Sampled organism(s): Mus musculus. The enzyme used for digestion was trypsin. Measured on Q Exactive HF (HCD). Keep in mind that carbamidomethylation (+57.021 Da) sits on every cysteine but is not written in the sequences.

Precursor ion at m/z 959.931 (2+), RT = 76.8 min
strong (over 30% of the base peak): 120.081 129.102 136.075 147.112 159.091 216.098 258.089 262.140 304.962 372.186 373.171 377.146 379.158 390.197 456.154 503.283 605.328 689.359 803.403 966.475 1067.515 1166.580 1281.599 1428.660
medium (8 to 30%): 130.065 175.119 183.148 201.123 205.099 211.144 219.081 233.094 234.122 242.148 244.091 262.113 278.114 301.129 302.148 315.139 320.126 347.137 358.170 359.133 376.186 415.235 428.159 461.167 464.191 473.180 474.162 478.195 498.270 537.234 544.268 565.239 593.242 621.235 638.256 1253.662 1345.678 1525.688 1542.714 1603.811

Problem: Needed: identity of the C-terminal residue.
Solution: Residue: lysine (K).

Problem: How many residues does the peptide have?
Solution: 16 residues in total.

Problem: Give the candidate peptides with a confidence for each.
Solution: GSMTNFDVTYNWIQDK
Conf.: near certain
Competing matches: none in contention

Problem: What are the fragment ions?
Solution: imm F 120.081, y1-H2O 129.102, imm Y 136.075, y1 147.112, imm W 159.091, int. VT 201.123, int. MT-CO 205.099, int. TN 216.098, int. SM 219.081, int. MT 233.094, int. IQ 242.148, int. QD 244.091, b3-H2O 258.089, y2 262.140, int. YN 278.114, int. NW 301.129, int. SMT 320.126, int. MTN 347.137, b4-H2O 359.133, y3-H2O 372.186, y3-NH3 373.171, b4 377.146, int. TYN 379.158, y3 390.197, int. YNW 464.191, b5-H2O 473.180, b5-NH3 474.162, int. TNFD 478.195, y4 503.283, int. TYNW 565.239, b6-NH3 621.235, b6 638.256, y5 689.359, y6 803.403, y7 966.475, y8 1067.515, y9 1166.580, y10 1281.599, y11 1428.660, y12-NH3 1525.688, y12 1542.714

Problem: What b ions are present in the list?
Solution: b4 and b6.